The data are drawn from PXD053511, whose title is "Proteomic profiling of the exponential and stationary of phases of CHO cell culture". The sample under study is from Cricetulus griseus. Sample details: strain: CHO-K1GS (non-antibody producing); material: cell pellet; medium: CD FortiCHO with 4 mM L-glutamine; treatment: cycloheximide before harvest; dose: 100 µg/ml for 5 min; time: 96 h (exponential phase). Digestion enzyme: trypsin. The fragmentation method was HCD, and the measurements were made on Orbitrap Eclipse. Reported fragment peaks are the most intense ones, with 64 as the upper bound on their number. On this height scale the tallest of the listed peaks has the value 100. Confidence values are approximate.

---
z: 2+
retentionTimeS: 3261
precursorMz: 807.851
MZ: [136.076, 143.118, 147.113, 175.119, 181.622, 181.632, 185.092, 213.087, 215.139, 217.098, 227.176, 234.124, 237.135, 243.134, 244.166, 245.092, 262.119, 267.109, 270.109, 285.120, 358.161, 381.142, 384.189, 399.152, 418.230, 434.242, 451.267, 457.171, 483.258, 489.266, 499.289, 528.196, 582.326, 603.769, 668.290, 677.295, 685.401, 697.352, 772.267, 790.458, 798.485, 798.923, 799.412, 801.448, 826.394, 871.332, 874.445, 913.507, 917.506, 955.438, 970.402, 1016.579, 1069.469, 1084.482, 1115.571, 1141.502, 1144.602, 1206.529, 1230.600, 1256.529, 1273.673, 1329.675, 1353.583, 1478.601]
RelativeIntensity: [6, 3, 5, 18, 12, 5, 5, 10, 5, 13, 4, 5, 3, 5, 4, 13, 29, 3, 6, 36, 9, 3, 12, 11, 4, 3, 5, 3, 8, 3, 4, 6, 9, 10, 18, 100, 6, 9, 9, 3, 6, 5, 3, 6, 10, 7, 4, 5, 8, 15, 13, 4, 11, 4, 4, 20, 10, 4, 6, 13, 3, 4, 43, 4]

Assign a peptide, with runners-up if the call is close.
FNPDGEEEDVVVHE
P(correct): 99%
Runners-up: n/a

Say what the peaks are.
{"285.120": "y(2)+", "384.189": "y(3)+", "483.258": "y(4)+", "582.326": "y(5)+", "697.352": "y(6)+", "826.394": "y(7)+", "955.438": "y(8)+", "1084.482": "y(9)+", "1141.502": "y(10)+", "1256.529": "y(11)+", "1353.583": "y(12)+", "677.295": "y(12)++", "262.119": "b(2)+", "267.109": "y(2)-H2O+", "668.290": "y(12)-H2O++", "245.092": "b(2)-NH3+", "457.171": "b(4)-NH3+", "234.124": "a(2)+", "185.092": "internal PD-CO", "213.087": "internal PD", "237.135": "internal VH", "270.109": "internal PDG", "399.152": "internal PDGE", "528.196": "internal PDGEE"}

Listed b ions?
b2.

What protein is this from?
Centrosomal protein of 170 kDa (I79_005983, G3H6L8), residues 1625 to 1638 (shared; other genes: 1).